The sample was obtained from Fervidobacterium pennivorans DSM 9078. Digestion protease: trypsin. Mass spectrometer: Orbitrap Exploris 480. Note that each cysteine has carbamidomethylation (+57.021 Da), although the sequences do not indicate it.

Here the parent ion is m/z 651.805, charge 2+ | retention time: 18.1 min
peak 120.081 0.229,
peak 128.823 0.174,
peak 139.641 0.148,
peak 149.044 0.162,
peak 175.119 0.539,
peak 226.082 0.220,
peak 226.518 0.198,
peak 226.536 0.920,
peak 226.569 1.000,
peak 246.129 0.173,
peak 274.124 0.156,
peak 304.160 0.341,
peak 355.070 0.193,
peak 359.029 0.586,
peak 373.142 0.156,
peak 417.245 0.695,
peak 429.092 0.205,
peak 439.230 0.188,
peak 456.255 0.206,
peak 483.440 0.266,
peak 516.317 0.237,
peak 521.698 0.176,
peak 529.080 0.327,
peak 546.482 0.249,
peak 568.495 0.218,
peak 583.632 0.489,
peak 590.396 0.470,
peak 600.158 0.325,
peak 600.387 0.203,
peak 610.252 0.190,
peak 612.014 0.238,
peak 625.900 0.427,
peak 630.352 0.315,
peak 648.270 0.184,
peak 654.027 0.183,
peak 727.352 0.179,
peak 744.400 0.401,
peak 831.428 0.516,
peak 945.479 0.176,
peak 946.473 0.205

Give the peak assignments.
175.119: y1, 304.160: y2, 417.245: y3, 516.317: y4, 630.352: y5, 744.400: y6, 831.428: y7, 945.479: y8, 226.082: b2-H2O

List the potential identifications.
* ENNNSNNVIER (prob. 99%)

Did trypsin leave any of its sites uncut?
The peptide contains none.